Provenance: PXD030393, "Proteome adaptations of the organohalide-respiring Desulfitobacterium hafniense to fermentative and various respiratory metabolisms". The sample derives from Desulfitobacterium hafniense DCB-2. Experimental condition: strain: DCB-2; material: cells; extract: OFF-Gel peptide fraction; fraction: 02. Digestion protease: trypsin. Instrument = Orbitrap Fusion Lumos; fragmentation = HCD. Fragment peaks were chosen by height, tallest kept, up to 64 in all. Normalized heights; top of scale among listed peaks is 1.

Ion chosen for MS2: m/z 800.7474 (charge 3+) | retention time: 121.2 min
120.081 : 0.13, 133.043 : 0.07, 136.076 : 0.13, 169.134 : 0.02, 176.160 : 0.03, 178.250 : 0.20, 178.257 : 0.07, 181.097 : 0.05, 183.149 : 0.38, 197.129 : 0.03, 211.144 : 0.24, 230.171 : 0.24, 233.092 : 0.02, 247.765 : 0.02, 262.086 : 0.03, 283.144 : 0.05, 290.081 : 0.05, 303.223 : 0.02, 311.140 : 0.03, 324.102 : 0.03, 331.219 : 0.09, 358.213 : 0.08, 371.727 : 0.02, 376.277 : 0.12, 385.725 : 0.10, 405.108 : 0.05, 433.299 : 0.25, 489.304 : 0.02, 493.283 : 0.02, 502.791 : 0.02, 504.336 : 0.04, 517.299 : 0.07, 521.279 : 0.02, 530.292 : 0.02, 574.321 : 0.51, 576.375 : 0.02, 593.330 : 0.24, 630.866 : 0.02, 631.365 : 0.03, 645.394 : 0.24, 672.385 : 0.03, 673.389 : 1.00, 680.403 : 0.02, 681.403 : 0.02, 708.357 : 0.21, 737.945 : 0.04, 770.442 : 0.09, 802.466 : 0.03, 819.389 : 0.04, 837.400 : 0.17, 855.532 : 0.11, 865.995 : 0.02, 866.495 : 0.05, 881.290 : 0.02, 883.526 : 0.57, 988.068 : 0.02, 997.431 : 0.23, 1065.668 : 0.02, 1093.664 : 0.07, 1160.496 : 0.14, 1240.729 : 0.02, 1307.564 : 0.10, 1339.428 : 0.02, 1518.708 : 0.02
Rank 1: [+229.1629]-TWGVPIPIFYC[+57.0215]EDC[+57.0215]GK[+229.1629]
Confidence: high, 99%
Modifications: a TMT 6/10/11-plex tag on the N-terminus, carbamidomethylation on C11, carbamidomethylation on C14 and a TMT 6/10/11-plex tag on K16
Formula: C105[13C]8H168N22[15N]2O29S2
Monoisotopic mass: 2399.2060 Da
Error: +6.0 ppm
Explained intensity: 86%
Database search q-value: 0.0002
Source protein: Isoleucine--tRNA ligase (ileS, B8FT35)
Residues: 457-472
Observed mass: 2399.220 Da
Assignments: 376.28 y1 +K[+229.1629], 433.30 y2 +G, 593.33 y3 +C[+57.0215], 708.36 y4 +D, 837.40 y5 +E, 997.43 y6 +C[+57.0215], 1160.50 y7 +Y, 1307.56 y8 +F, 331.22 b1 +[+229.1629]-T, 517.30 b2 +W, 574.32 b3 +G, 673.39 b4 +V, 770.44 b5 +P, 883.53 b6 +I, 1093.66 b8 +PI, 1240.73 b9 +F, 819.39 y5-H2O, 303.22 a1, 489.30 a2, 645.39 a4, 855.53 a6, 1065.67 a8, 169.13 internal-VP-CO, 183.15 internal-PI-CO, 197.13 internal-VP, 211.14 internal-PI, 262.09 internal-C[+57.0215]E-CO, 283.14 internal-FY-CO, 290.08 internal-C[+57.0215]E, 311.14 internal-FY, 324.10 internal-YC[+57.0215], 358.21 internal-PIF, 405.11 internal-C[+57.0215]ED, 521.28 internal-PIFY, 120.08 immonium F, 133.04 immonium C(cam), 136.08 immonium Y, 230.17 cleaved tag